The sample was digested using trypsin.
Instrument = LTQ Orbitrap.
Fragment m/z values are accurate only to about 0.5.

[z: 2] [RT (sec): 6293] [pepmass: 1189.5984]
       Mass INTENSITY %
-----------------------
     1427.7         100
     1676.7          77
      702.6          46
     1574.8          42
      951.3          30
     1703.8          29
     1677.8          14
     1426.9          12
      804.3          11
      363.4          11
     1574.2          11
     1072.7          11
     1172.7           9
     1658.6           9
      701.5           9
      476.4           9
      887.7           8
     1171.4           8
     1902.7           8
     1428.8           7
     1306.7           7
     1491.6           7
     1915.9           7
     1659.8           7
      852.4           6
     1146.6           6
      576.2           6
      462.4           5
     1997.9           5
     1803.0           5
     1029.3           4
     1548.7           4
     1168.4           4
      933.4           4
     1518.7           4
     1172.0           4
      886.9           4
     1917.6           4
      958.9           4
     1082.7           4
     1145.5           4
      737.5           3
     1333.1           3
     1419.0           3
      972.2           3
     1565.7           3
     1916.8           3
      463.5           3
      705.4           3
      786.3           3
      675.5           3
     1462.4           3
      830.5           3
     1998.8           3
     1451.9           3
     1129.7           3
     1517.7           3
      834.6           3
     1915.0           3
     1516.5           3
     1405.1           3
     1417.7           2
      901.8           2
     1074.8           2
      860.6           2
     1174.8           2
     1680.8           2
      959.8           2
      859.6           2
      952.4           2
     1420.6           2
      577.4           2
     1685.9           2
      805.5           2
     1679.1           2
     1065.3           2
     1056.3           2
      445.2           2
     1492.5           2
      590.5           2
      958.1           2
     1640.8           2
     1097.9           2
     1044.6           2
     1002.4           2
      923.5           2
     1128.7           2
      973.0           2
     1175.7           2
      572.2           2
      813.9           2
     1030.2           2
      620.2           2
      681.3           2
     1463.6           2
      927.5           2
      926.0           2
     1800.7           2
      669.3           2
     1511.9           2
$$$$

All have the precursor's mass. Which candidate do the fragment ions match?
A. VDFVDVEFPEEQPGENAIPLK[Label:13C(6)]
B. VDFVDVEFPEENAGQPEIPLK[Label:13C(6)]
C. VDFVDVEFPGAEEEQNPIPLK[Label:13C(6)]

Answer: B
Count the b and y ions that match: 18 for A, 25 for B and 16 for C.

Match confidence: secure
Ions assigned: 1427.7 y13, 1676.7 b15, 702.6 y6, 1574.8 y14, 951.3 b8, 1703.8 y15, 1677.8 b15+i, 804.3 b7, 363.4 y3, 1072.7 y10, 1658.6 b15-H2O, 476.4 y4, 887.7 y8, 1902.7 b17, 1428.8 y13+i, 1306.7 b11, 1491.6 b13, 852.4 y15(2+), 576.2 b5, 1997.9 b18-H2O, 1803.0 y16, 1548.7 b14, 933.4 b8-H2O, 1082.7 y19(2+), 786.3 b7-H2O, 675.5 b6, 830.5 y7, 952.4 b8+i, 1420.6 b12, 577.4 b5+i, 1685.9 y15-H2O, 805.5 b7+i, 1492.5 b13+i